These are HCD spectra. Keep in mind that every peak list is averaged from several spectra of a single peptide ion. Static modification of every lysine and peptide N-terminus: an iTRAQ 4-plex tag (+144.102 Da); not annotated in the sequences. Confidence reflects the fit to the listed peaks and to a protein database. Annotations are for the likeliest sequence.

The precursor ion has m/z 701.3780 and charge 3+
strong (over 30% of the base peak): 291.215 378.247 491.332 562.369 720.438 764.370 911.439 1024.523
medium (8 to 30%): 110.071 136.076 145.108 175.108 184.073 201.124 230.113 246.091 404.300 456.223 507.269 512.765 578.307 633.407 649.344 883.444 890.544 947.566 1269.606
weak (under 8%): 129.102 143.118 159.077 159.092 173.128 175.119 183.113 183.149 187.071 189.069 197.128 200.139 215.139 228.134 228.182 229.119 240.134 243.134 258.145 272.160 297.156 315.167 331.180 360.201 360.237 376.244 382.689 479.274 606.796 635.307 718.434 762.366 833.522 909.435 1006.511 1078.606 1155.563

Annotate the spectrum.
291.22: y1
378.25: y2
491.33: y3
562.37: y4
633.41: y5
720.44: y6
833.52: y7
890.54: y8
947.57: y9
1078.61: y10
360.20: b2
507.27: b3
578.31: b4
649.34: b5
764.37: b6
911.44: b7
1024.52: b8
1155.56: b9
1269.61: b11
360.24: y2-H2O
1006.51: b8-H2O
479.27: a3
883.44: a7
159.08: int SA
173.13: int IS-CO
183.11: int IS-H2O
187.07: int AD
189.07: int MG
201.12: int IS
228.13: int GGI
230.11: int SAA
240.13: int GIS-H2O
246.09: int MGG
258.15: int GIS
272.16: int ISA
315.17: int GGIS
145.11: cleaved tag

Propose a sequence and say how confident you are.
TNFAADFLMGGISAAISK
Posterior probability: 99%